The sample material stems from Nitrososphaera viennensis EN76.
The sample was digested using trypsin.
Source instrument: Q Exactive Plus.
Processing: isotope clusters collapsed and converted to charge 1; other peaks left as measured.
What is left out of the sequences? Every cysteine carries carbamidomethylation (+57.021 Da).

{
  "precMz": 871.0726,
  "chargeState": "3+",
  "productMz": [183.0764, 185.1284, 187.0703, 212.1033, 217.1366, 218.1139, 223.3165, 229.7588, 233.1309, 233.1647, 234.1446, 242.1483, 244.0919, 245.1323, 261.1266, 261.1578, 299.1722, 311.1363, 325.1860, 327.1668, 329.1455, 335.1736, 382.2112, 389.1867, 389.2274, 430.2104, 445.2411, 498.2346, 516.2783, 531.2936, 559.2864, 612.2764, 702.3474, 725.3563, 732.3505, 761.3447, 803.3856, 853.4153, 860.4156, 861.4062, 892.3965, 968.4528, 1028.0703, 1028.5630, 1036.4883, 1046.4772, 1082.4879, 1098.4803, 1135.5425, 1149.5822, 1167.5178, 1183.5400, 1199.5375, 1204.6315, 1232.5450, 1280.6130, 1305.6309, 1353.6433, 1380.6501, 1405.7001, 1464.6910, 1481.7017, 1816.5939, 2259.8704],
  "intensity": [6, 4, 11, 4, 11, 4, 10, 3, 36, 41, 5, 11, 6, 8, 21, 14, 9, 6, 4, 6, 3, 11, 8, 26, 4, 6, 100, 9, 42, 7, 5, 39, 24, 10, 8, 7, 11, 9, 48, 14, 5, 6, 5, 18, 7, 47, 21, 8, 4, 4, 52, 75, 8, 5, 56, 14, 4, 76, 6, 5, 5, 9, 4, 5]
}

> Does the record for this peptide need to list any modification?
No reportable modification.

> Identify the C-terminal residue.
The residue is lysine (K).

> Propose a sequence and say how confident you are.
1. FIQMTDKGDMLVGEGEGTGEAPNSK	0.99

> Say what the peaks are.
445.2411 [y4+]; 1232.5450 [y13+]; 1167.5178 [b10+]; 860.4156 [y9+]; 1046.4772 [y11+]; 516.2783 [y5+]; 233.1647 [a2+]; 702.3474 [y7+]; 1280.6130 [b11+]; 261.1578 [b2+]; 217.1366 [ML-CO internal]; 187.0703 [GE internal]; 803.3856 [y8+]; 242.1483 [IQ internal]; 245.1323 [ML internal]; 1036.4883 [b9+]; 244.0919 [GEG internal]; 234.1446 [y2+]; 212.1033 [PN internal]

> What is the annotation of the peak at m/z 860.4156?
Assignment for m/z 860.4156: y9+, i.e. the last 9 residues (GTGEAPNSK), charge 1+.

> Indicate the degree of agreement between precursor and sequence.
The error is +0.7 ppm relative to the theoretical m/z of 871.0720.

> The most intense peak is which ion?
The m/z 445.2411 peak is y4+, meaning the last 4 residues (PNSK), charge 1+.